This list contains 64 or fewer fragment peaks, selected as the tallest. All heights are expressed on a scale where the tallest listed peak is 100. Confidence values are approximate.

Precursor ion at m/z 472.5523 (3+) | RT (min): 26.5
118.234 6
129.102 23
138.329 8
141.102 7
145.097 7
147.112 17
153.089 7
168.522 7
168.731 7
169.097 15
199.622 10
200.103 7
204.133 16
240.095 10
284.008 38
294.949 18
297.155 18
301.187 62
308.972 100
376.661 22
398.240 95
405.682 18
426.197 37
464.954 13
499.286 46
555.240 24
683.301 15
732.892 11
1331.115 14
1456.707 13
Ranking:
* PAQEEQSM[+15.9949]TPPGK [confident]
Molecular formula: C58H94N16O23S | Calculated monoisotopic mass: 1414.6398 Da | Explained intensity: 57% | Protein: Protein cramped-like (CRAMP1, Q96RY5) | Protein positions: 759-771 | Species: Homo sapiens | Observed mass: 1414.635 Da | Stretches of unproven order: P1-A2, S7-M8
Assigned peaks: [(129.10, "y1-H2O"), (141.10, "a2"), (147.11, "y1"), (169.10, "b2"), (199.62, "y4 2+"), (200.10, "internal-AQ"), (204.13, "y2"), (297.16, "b3"), (301.19, "y3"), (398.24, "y4"), (426.20, "b4"), (499.29, "y5"), (555.24, "b5"), (683.30, "b6")]

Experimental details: The sample under study is from Homo sapiens. The peptides come from proteins digested with trypsin. The experiment used HCD for fragmentation.